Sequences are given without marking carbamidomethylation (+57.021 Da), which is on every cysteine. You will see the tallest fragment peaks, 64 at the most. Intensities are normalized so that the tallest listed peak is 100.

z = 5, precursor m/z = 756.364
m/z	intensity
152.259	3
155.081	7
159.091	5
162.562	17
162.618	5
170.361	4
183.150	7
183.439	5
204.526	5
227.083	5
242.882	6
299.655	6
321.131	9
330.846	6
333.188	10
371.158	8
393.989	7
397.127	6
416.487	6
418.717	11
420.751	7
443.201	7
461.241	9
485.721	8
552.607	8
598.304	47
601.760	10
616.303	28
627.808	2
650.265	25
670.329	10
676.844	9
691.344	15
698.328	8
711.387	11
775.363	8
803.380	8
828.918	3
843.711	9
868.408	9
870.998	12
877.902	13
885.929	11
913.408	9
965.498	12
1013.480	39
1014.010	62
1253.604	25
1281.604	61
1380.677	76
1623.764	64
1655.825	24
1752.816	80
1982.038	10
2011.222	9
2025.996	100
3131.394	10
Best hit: SGTRVDCHTGPIVWGEPGTN[Deamidated]GQHAFYQLIHQGTR, probability 40%
Peaks accounted for:
| m/z | ion |
|---|---|
| 2025.996 | y_18 |
| 1752.816 | b_16 |
| 1380.677 | b_13 |
| 1623.764 | b_15 |
| 1281.604 | b_12 |
| 598.304 | y_5 |
| 1013.480 | y_18^2 |
| 616.303 | b_6 |
| 1253.604 | a_12 |
| 1655.825 | y_14 |
| 711.387 | y_6 |
| 885.929 | y_15^2 |
| 333.188 | y_3 |
| 913.408 | b_8 |
| 868.408 | b_16-NH3^2 |
| 461.241 | y_4 |
| 803.380 | b_15-H2O^2 |
| 371.158 | internal PGTN[Deamidated] |
| 775.363 | b_14-NH3^2 |
| 155.081 | internal GP |
| 299.655 | y_5^2 |
| 159.091 | imm(W) |

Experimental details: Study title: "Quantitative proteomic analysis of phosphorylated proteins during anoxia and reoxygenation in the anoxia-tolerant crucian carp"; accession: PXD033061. Source organism: Carassius carassius. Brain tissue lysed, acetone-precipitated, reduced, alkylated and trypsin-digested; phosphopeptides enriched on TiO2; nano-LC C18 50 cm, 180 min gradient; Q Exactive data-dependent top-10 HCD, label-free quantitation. The sample: material: brain; extract: phosphopeptides (TiO2 enrichment). Proteins were digested with trypsin. Instrument = Q Exactive.